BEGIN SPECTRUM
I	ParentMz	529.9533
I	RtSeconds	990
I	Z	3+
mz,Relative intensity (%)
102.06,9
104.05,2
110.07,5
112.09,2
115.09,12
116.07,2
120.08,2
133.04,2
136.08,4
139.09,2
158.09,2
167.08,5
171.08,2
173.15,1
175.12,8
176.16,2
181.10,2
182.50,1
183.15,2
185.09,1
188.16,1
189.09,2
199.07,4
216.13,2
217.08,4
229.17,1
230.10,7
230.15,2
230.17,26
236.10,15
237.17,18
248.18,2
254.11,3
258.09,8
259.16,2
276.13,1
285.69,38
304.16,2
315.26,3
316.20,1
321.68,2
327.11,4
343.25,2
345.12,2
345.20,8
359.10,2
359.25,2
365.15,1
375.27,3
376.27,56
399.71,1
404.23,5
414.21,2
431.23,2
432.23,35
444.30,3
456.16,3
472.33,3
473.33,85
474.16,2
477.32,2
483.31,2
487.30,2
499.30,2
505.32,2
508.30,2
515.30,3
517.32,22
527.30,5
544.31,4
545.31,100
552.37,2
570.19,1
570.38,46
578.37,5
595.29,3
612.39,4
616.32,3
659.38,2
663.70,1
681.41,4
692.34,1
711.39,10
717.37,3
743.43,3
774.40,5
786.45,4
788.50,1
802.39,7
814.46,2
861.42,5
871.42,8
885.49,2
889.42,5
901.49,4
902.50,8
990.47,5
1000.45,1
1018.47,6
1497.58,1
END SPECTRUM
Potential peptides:
  [+229.1629]-DSLPC[+57.0215]SEPPK[+229.1629] (confident, 99%)
Monoisotopic mass: 1586.8380 Da; Error: +0.1 ppm; Explained intensity: 73%; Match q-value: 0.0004; Protein match: PDZ and LIM domain protein 7 (PDLIM7, Q679P3); Protein positions: 94-103; Taxon: Gallus gallus; Neutral mass: 1586.838 Da; Order not fixed by the main ion series: P4-C5
Annotation: Imm-E = 102.06; Imm-C(cam) = 133.04; int. SE-CO = 189.09; int. SE-H2O = 199.07; int. SE = 217.08; int. PC[+57.0215]-CO = 230.10; cleaved tag = 230.17; y2^2 = 237.17; int. PC[+57.0215] = 258.09; y3^2 = 285.69; int. PC[+57.0215]S-H2O = 327.11; int. PC[+57.0215]S = 345.12; b1 = 345.20; y1-NH3 = 359.25; y1 = 376.27; a2 = 404.23; b2-H2O = 414.21; b2 = 432.23; y2 = 473.33; int. PC[+57.0215]SE = 474.16; a3 = 517.32; b3-H2O = 527.30; b3 = 545.31; y3-H2O = 552.37; y3 = 570.38; y4-H2O = 681.41; a5 = 774.40; y5 = 786.45; b5 = 802.39; b6-H2O = 871.42; b6 = 889.42; a7 = 990.47; b7-H2O = 1000.45; b7 = 1018.47

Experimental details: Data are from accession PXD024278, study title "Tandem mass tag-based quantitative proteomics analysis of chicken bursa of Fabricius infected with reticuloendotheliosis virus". The analysed material came from Gallus gallus. Recorded for this sample: strain: specific-pathogen-free chicken; material: bursa of Fabricius; fraction: 5. Peptides were produced with trypsin as the protease. Fragmentation by HCD; spectra measured on Q Exactive Plus.